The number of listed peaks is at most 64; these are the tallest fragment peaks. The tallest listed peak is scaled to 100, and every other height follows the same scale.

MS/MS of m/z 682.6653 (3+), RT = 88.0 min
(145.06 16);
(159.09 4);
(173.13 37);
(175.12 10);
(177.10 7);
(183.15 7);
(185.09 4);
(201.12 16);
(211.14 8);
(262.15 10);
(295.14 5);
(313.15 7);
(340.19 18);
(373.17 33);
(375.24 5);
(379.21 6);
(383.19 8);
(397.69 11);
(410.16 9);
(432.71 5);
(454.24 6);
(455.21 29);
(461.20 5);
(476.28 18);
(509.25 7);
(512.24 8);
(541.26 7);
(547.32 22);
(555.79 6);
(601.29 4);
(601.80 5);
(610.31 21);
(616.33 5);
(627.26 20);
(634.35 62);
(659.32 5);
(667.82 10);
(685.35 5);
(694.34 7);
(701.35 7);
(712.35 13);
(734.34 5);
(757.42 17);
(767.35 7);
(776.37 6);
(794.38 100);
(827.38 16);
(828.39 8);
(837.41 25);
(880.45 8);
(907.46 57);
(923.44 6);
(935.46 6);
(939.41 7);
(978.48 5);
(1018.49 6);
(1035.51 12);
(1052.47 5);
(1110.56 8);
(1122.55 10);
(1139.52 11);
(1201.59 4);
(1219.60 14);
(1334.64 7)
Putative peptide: SID(cam)PLEDPSQLC(cam)SATLSR
Chance of being right: 0.75
Alternative assignments: (cam)-SIDPLEDPSQLC(cam)SATLSR (confidence 0.15)
Observed mass: 2044.974 Da
Interpreted peaks for the leading candidate: a2 (173.13), y1 (175.12), PL-28 internal (183.15), PS internal (185.09), b2 (201.12), PL internal (211.14), y2 (262.15), PSQ-18 internal (295.14), PSQ internal (313.15), PLE internal (340.19), b3 (373.17), y3 (375.24), ID(cam)P internal (383.19), y7^2+ (397.69), PLED internal (455.21), y4 (476.28), y9-18^2+ (509.25), D(cam)PLE internal (512.24), y5 (547.32), y11-18^2+ (601.29), y11-17^2+ (601.80), y11^2+ (610.31), y6 (634.35), y12^2+ (667.82), b6-18 (694.34), b6 (712.35), y7-18 (776.37), y7 (794.38), b7 (827.38), y15-18^2+ (828.39), y15^2+ (837.41), y8 (907.46), y16^2+ (923.44), y9-17 (1018.49), y9 (1035.51), y10 (1122.55), b10 (1139.52), y11-18 (1201.59), y11 (1219.60), y12 (1334.64)

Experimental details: organism=Arabidopsis thaliana. Enzyme used for proteolysis: trypsin.